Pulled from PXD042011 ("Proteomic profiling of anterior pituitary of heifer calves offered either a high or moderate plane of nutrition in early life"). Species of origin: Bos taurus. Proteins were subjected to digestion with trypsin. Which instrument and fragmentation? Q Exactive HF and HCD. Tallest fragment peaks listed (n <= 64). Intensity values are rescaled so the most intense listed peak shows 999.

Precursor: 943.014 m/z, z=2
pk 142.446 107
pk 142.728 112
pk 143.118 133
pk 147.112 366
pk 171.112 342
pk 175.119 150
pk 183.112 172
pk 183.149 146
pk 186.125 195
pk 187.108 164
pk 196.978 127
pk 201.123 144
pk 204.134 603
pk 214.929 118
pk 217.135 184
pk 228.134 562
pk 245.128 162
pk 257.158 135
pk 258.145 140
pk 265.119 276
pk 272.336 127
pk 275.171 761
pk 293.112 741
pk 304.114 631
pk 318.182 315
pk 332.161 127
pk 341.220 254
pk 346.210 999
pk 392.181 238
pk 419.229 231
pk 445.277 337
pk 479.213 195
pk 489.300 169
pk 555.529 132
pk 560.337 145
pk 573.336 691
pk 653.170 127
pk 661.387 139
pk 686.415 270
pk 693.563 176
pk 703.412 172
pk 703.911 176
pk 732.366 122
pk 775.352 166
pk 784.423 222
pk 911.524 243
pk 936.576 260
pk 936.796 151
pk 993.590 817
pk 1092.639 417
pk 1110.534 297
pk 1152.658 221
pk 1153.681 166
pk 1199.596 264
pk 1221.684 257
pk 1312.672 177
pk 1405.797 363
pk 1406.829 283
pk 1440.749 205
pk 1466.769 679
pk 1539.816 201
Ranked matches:
  VAFTGSTEVGHLIQVAAGK	confident
Elemental formula: C84H137N23O26 | Calculated monoisotopic mass: 1884.0105 Da | Matched intensity: 60% | Cleavages seen: 14 of 18 | Protein: Aldehyde dehydrogenase, mitochondrial (ALDH2, P20000) | Location: 261-279 | Measured neutral mass: 1884.013 Da
Peak assignments: 147.11 y1; 204.13 y2; 275.17 y3; 346.21 y4; 445.28 y5; 573.34 y6; 686.42 y7; 936.58 y9; 993.59 y10; 1092.64 y11; 1221.68 y12; 1466.77 y15; 784.42 y16++; 171.11 b2; 318.18 b3; 419.23 b4; 1199.60 b12; 1312.67 b13; 1440.75 b14; 1539.82 b15; 186.13 y2-H2O; 187.11 y2-NH3; 257.16 y3-H2O; 258.15 y3-NH3; 775.35 b8-H2O; 143.12 a2; 228.13 internal-QV; 341.22 internal-IQV